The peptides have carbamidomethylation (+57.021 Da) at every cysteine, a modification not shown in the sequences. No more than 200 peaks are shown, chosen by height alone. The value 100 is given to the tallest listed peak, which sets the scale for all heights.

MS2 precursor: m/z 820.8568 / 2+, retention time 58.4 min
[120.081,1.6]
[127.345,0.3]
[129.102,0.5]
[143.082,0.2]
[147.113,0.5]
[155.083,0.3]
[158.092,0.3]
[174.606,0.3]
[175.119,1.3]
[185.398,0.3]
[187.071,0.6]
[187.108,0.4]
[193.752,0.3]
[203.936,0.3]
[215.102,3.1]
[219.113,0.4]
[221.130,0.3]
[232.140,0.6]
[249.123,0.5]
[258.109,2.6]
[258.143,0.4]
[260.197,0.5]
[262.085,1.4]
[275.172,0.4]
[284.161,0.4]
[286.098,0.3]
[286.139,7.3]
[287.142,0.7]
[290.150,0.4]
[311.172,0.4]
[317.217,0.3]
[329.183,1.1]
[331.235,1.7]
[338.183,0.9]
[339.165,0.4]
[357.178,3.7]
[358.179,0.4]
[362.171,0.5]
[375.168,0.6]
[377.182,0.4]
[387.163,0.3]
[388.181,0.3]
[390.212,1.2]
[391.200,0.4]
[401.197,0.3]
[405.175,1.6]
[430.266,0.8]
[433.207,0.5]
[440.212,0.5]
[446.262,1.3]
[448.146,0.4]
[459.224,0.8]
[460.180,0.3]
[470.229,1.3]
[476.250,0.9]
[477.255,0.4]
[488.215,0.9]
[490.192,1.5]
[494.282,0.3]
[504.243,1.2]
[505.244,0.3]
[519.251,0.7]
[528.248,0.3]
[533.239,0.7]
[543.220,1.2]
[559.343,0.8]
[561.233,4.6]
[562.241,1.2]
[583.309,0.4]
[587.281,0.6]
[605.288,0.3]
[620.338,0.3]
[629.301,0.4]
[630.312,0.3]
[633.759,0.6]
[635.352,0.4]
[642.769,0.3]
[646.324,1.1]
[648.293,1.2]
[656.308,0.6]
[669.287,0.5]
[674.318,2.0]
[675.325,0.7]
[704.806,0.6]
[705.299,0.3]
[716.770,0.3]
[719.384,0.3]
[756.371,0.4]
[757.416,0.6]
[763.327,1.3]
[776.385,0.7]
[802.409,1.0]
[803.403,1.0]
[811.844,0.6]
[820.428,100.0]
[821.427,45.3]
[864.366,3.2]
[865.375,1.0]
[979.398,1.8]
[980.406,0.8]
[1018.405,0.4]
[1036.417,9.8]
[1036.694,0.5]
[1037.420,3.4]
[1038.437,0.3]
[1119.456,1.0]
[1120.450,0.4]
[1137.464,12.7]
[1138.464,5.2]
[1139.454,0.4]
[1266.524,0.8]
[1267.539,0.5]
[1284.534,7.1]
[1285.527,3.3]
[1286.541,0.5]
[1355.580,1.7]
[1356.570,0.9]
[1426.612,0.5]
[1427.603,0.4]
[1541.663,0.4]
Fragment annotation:
120.081 → F immonium
143.082 → int(AA)
158.092 → y1-NH3
175.119 → y1
187.071 → int(DA)
187.108 → a2
215.102 → b2
219.113 → int(AF)
221.130 → int(FT-CO)
232.140 → y2
249.123 → int(FT)
258.109 → int(DAA)
258.143 → a3
286.139 → b3
287.142 → b3 M+1
290.150 → int(AAF)
329.183 → a4
339.165 → b4-H2O
357.178 → b4
358.179 → b4 M+1
377.182 → int(AFTG)
390.212 → y4
391.200 → int(AAFT)
405.175 → int(DAAF)
476.250 → a5
477.255 → a5 M+1
504.243 → b5
505.244 → b5 M+1
519.251 → y5
587.281 → b6-H2O
605.288 → b6
633.759 → y12-H2O++
642.769 → y12++
648.293 → y6
669.287 → y13-H2O++
704.806 → y14-H2O++
763.327 → y7
811.844 → prec-H2O++
864.366 → y8
865.375 → y8 M+1
979.398 → y9
980.406 → y9 M+1
1018.405 → y10-H2O
1036.417 → y10
1037.420 → y10 M+1
1119.456 → y11-H2O
1120.450 → y11-H2O M+1
1137.464 → y11
1138.464 → y11 M+1
1266.524 → y12-H2O
1284.534 → y12
1285.527 → y12 M+1
1286.541 → y12 M+2
1355.580 → y13
1426.612 → y14
Possible peptides:
1. VDAAFTGDTDEEGTGR - 0.99
Modified residues: none
Elemental formula: C66H101N19O30
Monoisotopic mass: 1639.6962 Da
Precursor error: +1.8 ppm
Share of listed intensity explained: 33%
Bonds covered: 13 of 15
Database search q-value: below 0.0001

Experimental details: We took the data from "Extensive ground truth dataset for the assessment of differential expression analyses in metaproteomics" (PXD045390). Enzymatic digestion was performed using trypsin. Instrument used: Orbitrap Exploris 480. Fragmentation used: HCD.